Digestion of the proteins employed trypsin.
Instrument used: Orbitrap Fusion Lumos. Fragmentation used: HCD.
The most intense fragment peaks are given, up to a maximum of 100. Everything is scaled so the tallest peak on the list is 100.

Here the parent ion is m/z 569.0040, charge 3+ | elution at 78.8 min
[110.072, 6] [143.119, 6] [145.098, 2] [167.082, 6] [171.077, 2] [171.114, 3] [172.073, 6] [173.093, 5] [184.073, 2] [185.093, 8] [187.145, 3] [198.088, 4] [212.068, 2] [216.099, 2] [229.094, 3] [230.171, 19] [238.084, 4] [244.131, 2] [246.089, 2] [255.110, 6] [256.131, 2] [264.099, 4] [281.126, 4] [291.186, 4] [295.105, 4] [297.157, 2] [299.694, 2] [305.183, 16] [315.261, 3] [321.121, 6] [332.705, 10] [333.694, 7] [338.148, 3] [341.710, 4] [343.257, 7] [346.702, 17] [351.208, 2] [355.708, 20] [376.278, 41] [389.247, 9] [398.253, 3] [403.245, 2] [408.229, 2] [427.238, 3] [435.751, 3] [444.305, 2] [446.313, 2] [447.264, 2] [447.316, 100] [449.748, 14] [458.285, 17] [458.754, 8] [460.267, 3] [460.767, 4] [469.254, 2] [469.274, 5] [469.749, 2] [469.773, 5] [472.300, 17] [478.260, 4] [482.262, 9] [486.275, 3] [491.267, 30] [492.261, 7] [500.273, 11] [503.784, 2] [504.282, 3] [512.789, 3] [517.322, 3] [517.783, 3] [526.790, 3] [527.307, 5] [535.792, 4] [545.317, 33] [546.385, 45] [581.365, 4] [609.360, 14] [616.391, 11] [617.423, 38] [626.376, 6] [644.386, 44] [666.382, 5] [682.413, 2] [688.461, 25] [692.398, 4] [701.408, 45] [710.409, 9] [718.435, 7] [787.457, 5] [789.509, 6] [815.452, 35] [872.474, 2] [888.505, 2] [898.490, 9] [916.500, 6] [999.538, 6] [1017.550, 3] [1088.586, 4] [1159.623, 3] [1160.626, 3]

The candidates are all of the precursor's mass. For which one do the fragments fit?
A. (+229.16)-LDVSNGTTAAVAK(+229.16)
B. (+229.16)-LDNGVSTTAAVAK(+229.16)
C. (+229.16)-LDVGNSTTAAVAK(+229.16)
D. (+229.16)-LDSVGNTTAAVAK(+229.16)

Answer: D

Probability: 0.99
Labelled peaks: {"y2+": 447.316, "b5+": 701.408, "y3+": 546.385, "b4+": 644.386, "y1+": 376.278, "y4+": 617.423, "b6+": 815.452, "b3+": 545.317, "y5+": 688.461, "tag ion": 230.171, "b2+": 458.285, "a4+": 616.391, "b7-H2O+": 898.490, "b1+": 343.257, "b7+": 916.500, "b4-H2O+": 626.376, "b8-H2O+": 999.538, "int AV-CO": 143.119, "int GN": 172.073, "y6+": 789.509, "a6+": 787.457, "b3-H2O+": 527.307, "int TA": 173.093, "int NT-H2O": 198.088, "b9+": 1088.586, "b10+ isotope": 1160.626, "a3+": 517.322, "a1+": 315.261, "b8+": 1017.550, "int AV": 171.114, "b10+": 1159.623, "int SVG": 244.131, "a7+": 888.505, "int TA-CO": 145.098, "int NT": 216.099}